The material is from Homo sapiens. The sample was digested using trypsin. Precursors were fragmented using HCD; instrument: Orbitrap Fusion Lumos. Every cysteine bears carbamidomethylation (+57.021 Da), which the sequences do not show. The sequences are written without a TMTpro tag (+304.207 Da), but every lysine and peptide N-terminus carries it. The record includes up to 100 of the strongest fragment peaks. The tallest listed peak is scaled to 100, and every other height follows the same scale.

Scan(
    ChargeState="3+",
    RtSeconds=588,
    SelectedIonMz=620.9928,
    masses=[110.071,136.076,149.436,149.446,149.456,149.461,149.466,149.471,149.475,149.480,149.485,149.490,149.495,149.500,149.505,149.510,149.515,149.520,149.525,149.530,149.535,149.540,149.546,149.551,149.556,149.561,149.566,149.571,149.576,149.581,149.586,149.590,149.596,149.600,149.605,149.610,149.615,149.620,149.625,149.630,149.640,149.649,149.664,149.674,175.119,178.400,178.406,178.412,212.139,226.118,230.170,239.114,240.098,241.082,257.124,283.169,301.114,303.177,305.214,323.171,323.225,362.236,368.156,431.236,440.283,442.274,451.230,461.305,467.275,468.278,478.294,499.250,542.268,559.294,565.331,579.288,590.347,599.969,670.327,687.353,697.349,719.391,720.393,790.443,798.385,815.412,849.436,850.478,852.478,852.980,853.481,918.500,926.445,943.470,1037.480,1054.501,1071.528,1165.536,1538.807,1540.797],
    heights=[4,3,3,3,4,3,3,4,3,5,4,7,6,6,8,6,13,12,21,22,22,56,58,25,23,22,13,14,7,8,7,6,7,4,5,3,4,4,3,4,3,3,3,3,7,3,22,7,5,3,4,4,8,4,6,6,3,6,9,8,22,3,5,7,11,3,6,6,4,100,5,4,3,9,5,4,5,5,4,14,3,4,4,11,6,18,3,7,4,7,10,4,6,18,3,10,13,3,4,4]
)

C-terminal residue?
It is arginine (R).

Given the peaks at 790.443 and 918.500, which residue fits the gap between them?
That is a gap of 128.057, so it matches glutamine (Q) (residue mass 128.059).

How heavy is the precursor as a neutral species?
(m/z − 1.00728) × 3 = 1859.957 Da.

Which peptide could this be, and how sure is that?
  YPPQQQQQQQQR	99%

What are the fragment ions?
{"y1": 175.12, "y2": 303.18, "y3": 431.24, "y4": 559.29, "y5": 687.35, "y6": 815.41, "y7": 943.47, "y8": 1071.53, "y11++": 697.35, "b1": 468.28, "b2": 565.33, "b4": 790.44, "b5": 918.50, "y4-NH3": 542.27, "y5-NH3": 670.33, "y6-NH3": 798.39, "y7-NH3": 926.45, "y8-NH3": 1054.50, "a1": 440.28, "int. PPQ": 323.17, "int. PPQQ": 451.23, "int. PPQQQ": 579.29, "imm(Y)": 136.08, "cleaved tag": 305.21}

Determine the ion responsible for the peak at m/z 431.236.
It is y3 at m/z 431.236: the last 3 residues (QQR), charge 1+.

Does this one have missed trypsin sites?
None present.